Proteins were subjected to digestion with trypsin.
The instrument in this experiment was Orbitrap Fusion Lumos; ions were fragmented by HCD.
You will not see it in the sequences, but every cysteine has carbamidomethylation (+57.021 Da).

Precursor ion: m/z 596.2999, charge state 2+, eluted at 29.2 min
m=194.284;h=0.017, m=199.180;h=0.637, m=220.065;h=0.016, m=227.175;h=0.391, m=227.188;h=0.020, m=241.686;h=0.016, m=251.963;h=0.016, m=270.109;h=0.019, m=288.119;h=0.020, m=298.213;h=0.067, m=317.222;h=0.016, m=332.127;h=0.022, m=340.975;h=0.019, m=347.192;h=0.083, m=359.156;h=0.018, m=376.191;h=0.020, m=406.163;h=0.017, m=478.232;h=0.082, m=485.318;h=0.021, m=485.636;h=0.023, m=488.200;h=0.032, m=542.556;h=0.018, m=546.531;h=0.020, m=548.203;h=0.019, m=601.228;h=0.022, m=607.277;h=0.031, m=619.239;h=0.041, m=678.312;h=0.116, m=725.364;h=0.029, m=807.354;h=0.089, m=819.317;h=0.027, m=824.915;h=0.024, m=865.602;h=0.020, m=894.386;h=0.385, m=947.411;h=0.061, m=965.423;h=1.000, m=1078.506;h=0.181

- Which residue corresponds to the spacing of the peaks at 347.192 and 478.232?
  The gap comes to 131.040. The residue that fits is methionine (M), residue mass 131.040.

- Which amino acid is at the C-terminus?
  Lysine, symbol K.

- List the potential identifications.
  ILASEAEMAEK
Confidence: secure, 99%
Close rivals: none close

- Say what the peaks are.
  {"y(3)": 347.192, "y(4)": 478.232, "y(5)": 607.277, "y(6)": 678.312, "y(7)": 807.354, "y(8)": 894.386, "y(9)": 965.423, "y(10)": 1078.506, "b(2)": 227.175, "b(3)": 298.213, "y(9)-H2O": 947.411, "a(2)": 199.180, "ASE-H2O internal": 270.109, "ASE internal": 288.119, "AEM internal": 332.127, "ASEA internal": 359.156}

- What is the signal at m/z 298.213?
  The peak at m/z 298.213 is the ion b(3), which here means the first 3 residues (ILA), charge 1+.

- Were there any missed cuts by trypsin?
  No, none.

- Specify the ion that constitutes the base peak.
  Ion y(9) is the peak at m/z 965.423: the last 9 residues (ASEAEMAEK), charge 1+.